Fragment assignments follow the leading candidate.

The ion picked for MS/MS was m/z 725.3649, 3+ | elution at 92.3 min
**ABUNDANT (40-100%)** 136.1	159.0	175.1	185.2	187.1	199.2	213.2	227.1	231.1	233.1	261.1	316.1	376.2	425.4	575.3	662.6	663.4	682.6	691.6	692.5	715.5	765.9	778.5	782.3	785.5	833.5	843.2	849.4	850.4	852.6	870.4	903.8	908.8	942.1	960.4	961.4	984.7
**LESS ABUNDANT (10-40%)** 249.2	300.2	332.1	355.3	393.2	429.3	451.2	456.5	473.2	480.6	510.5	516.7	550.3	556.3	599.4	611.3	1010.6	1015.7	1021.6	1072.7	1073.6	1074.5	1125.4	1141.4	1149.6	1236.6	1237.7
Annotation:
175.1 → y1 +R
556.3 → y9++
765.9 → y13++
231.1 → b2 +ET
663.4 → y11++ or b11++
691.6 → b12++ or y12++
849.4 → y7 or b7
159.0 → imm. W
Interpretation: ETWDLFGITFDGHPNLRR 0.90
Formula: C99H144N28O28; Calculated mass: 2173.0705 Da; Explained intensity: 16%; Bonds covered: 4 of 17; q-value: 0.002; Precursor neutral mass: 2173.073 Da; Stretches of unproven order: E1-T2, W3-L5, F6-T9, F10-R17

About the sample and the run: Protease: trypsin. The spectra come from Orbitrap Fusion, and fragmentation was by HCD. Fragments were measured at unit resolution, so match them within 0.5 m/z.